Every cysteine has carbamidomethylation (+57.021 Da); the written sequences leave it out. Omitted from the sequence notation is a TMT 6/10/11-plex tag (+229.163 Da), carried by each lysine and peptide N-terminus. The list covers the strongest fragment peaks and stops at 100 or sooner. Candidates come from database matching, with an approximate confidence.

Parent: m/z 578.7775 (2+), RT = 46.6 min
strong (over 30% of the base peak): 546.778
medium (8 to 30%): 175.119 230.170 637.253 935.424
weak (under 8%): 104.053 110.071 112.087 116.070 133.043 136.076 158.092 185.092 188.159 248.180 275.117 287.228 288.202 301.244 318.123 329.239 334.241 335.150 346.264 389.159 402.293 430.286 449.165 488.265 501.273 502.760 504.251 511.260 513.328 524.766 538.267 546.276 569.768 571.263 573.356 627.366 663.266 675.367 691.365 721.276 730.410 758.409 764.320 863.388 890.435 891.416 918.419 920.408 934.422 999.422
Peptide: VTM(ox)NMCR, 0.95
Mods: oxidation on M3; Monoisotopic mass: 1155.5402 Da; Error: +0.2 ppm; Share of listed intensity explained: 68%; Bond coverage: 5 of 6; Protein match: Alpha-2-macroglobulin (A2M, Q7SIH1); Location: 264-270; Organism: Bos taurus; Precursor neutral mass: 1155.540 Da; Order not fixed by the main ion series: M3-N4
Matched peaks: 175.119 is y1+ +R | 335.150 is y2+ +C | 329.239 is b1+ +V | 430.286 is b2+ +T | 691.365 is b4+ +M(ox)N | 158.092 is y1-NH3+ | 318.123 is y2-NH3+ | 449.165 is y3-NH3+ | 663.266 is y5-CH4SO+ | 764.320 is y6-CH4SO+ | 627.366 is b4-CH4SO+ | 758.409 is b5-CH4SO+ | 301.244 is a1+ | 402.293 is a2+ | 546.778 is precursor-CH4SO++ | 569.768 is precursor-H2O++ | 104.053 is immonium M | 112.087 is immonium R-NH3 | 133.043 is immonium C(cam) | 230.170 is whole tag

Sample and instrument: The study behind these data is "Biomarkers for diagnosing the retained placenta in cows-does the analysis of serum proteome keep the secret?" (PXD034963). The sample under study is from Bos taurus. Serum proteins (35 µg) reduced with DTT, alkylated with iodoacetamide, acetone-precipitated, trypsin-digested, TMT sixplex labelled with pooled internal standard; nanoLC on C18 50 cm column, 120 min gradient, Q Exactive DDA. Sample conditions: material: serum; time: 12-24 h after calving; mixed groups: retained placenta and physiologic puerperium samples plus pooled internal standard. Enzyme used for proteolysis: trypsin. Tandem mass spectra were obtained on Q Exactive.